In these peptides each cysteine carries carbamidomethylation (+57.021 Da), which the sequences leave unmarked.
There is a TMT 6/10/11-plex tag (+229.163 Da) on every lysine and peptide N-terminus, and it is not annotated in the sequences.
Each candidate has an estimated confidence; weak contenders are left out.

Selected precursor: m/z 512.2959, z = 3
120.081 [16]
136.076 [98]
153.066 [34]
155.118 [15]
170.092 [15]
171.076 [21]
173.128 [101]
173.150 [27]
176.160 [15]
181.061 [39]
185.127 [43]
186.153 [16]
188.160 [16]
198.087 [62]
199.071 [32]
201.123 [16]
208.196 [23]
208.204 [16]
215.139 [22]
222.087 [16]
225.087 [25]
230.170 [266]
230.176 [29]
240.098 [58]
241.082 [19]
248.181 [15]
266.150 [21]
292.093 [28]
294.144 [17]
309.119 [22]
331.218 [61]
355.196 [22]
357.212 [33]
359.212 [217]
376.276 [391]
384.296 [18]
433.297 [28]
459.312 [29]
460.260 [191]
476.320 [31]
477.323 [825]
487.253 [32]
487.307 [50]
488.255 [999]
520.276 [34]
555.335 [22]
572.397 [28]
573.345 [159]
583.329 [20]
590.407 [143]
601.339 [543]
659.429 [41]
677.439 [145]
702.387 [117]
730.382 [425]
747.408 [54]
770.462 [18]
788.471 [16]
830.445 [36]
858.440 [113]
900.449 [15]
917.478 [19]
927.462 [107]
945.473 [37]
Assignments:
mz,ion
376.276,y1 +K
477.323,y2 +T
590.407,y3 +L
677.439,y4 +S
359.212,b1 +E
488.255,b2 +E
601.339,b3 +I
730.382,b4 +E
858.440,b5 +Q
945.473,b6 +S
459.312,y2-H2O
572.397,y3-H2O
659.429,y4-H2O
788.471,y5-NH3
583.329,b3-H2O
927.462,b6-H2O
331.218,a1
460.260,a2
573.345,a3
702.387,a4
830.445,a5
917.478,a6
173.128,internal SL-CO
201.123,internal SL
215.139,internal LT
230.170,whole tag
Match: EEIEQSLTK
Confidence in the match: 99%
Modified residues: only the fixed ones
Intensity explained: 82%
Bond coverage: 8 of 8
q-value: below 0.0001
Protein match: E3 ubiquitin/ISG15 ligase TRIM25 (TRIM25, Q14258)

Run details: The sample analysed here came from Homo sapiens. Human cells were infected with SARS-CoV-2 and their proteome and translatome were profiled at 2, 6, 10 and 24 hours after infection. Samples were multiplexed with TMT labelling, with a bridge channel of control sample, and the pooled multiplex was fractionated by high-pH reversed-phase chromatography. Sample details: run type: fraction series; material: cells; fraction: 2. The sample was digested using trypsin. The instrument was Q Exactive HF, and the fragmentation method was HCD.